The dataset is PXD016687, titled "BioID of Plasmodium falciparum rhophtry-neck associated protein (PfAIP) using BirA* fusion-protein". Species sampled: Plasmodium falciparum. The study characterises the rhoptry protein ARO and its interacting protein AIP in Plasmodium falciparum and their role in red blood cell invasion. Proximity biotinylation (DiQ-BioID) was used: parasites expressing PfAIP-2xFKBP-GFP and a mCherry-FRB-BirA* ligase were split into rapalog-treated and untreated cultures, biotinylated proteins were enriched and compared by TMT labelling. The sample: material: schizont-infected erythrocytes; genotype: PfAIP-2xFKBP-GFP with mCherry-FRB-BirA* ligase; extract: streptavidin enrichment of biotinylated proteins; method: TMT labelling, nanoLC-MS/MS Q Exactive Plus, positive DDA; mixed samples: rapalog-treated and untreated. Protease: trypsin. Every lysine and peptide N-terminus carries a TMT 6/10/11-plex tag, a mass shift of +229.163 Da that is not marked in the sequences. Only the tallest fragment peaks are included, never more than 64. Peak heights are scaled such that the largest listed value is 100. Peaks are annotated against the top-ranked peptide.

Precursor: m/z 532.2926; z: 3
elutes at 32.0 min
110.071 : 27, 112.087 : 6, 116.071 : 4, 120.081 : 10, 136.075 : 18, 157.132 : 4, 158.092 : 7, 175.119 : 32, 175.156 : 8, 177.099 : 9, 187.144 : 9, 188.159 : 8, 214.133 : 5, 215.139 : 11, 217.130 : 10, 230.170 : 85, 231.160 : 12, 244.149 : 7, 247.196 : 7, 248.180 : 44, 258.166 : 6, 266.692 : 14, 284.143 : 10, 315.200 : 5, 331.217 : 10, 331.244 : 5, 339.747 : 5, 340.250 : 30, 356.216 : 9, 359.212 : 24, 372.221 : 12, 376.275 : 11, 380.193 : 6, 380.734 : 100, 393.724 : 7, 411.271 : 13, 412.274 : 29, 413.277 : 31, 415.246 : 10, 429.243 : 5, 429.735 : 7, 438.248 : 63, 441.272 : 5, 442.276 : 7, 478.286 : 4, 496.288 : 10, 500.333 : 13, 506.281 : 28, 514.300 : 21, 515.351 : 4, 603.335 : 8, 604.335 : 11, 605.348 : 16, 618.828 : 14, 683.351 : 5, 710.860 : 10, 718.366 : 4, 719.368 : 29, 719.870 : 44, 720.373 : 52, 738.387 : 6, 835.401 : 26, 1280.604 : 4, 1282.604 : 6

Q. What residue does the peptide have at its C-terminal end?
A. That is arginine (R).

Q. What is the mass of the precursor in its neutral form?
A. Subtract 1.00728 from the m/z and multiply the result by 3: 1593.856 Da.

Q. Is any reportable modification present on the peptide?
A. Yes, it bears deamidation on N5.

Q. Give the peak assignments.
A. 112.09 Imm-R-NH3; 120.08 Imm-F; 158.09 y1-NH3; 175.12 y1; 230.17 intact tag; 266.69 y2++; 315.20 y3-NH3++; 331.22 a1; 359.21 b1; 372.22 y4-NH3++; 380.73 y4++; 429.74 y5-NH3++; 438.25 y5++; 478.29 a2; 506.28 b2; 515.35 y2-NH3; 605.35 b3; 618.83 y8++; 720.37 b4; 835.40 b5

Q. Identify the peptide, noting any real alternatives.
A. EFVDN[Deamidated]NNKR - probable

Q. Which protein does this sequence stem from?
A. Uncharacterized protein (PF3D7_0704300, A0A143ZVW7), residues 320 to 328.

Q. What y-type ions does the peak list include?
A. y1, y2, y4, y5 and y8.

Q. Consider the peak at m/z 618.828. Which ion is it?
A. Peak m/z 618.828 -> y8++: the last 8 residues (FVDNNNKR), charge 2+.